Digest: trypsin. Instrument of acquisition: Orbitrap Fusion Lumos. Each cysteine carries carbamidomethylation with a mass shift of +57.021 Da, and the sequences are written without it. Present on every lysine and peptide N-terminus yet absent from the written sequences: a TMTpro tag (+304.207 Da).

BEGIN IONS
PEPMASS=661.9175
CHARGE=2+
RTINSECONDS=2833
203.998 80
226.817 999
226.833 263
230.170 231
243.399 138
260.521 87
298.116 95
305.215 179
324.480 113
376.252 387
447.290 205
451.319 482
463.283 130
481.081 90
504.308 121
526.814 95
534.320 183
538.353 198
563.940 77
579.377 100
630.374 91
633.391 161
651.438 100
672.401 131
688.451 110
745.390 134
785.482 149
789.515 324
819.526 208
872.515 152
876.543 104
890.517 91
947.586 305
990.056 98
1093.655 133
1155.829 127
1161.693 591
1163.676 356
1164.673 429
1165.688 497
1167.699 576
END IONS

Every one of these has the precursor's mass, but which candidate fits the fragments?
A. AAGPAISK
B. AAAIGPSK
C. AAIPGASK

AAGPAISK, option A.

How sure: 99%
Identified fragments:
- 451.319: y1
- 538.353: y2
- 651.438: y3
- 819.526: y5
- 876.543: y6
- 947.586: y7
- 376.252: b1
- 447.290: b2
- 504.308: b3
- 672.401: b5
- 785.482: b6
- 872.515: b7
- 305.215: cleaved tag